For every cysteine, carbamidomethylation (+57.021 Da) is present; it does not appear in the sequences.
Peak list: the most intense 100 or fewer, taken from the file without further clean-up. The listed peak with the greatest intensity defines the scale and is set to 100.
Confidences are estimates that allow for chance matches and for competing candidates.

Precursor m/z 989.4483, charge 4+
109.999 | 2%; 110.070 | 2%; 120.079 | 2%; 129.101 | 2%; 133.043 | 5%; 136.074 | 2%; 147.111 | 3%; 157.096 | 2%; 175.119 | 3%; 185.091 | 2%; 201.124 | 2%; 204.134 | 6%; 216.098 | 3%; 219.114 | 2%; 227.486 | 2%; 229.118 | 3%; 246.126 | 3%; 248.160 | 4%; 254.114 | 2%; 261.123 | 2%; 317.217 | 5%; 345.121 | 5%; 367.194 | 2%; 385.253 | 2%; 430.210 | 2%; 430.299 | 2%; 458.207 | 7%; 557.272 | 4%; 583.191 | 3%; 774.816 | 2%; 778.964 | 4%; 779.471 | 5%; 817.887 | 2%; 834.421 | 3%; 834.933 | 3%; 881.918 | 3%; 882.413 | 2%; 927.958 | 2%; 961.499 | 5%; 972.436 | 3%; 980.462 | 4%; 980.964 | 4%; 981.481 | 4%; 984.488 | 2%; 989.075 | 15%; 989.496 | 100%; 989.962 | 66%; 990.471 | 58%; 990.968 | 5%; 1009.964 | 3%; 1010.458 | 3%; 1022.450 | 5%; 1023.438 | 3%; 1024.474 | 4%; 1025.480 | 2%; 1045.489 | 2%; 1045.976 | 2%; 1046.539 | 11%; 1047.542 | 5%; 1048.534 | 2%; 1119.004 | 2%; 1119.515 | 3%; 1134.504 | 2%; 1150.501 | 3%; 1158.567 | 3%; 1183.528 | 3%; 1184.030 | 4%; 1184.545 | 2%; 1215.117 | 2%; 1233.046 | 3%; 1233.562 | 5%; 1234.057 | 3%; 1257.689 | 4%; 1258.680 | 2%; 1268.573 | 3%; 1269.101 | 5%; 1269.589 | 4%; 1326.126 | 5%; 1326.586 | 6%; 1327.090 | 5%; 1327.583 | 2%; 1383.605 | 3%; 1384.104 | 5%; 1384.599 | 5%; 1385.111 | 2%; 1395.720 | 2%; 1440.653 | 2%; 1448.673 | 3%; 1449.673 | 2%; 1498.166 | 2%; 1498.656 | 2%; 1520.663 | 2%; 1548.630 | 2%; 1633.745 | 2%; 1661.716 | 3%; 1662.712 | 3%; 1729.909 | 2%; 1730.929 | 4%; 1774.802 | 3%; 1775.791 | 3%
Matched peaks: 175.12 = y1 +R | 1022.45 = y9 | 1150.50 = y10 +Q | 1009.96 = y17++ | 1045.49 = y18++ +A | 1119.00 = y19++ +F | 1183.53 = y20++ +E | 1233.05 = y21++ +V | 1268.57 = y22++ +A | 1383.61 = y24++ +DN[Deamidated] | 185.09 = b2 +SP | 345.12 = b3 +C | 458.21 = b4 +I | 557.27 = b5 +V | 157.10 = a2 | 430.21 = a4 | 110.07 = imm. H | 120.08 = imm. F | 133.04 = imm. C(cam) | 136.07 = imm. Y | 1010.46 = y17++ iso1 | 1119.52 = y19++ iso1 | 1184.03 = y20++ iso1 | 1384.10 = y24++ iso1 | 1384.60 = y24++ iso2 | 1385.11 = y24++ iso3
Rank 1: SPCIVFADADLDN[Deamidated]AVEFAHQGVFYHQGQCCIAASR (0.65); alternatively SPCIVFADADLDNAVEFAHQGVFYHQGQCCIAASR selected as M+1 (0.30)
Deamidation and a 13C precursor both add about 1 Da.
Protein match: Aldehyde dehydrogenase 1A1 (ALDH1A1, P48644)
Species: Bos taurus

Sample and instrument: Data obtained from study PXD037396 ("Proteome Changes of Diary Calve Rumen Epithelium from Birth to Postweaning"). Organism: Bos taurus. The sample: strain: Holstein; material: rumen epithelium. The peptides come from proteins digested with trypsin. The peptide ions were fragmented by HCD; the mass spectrometer was Q Exactive HF.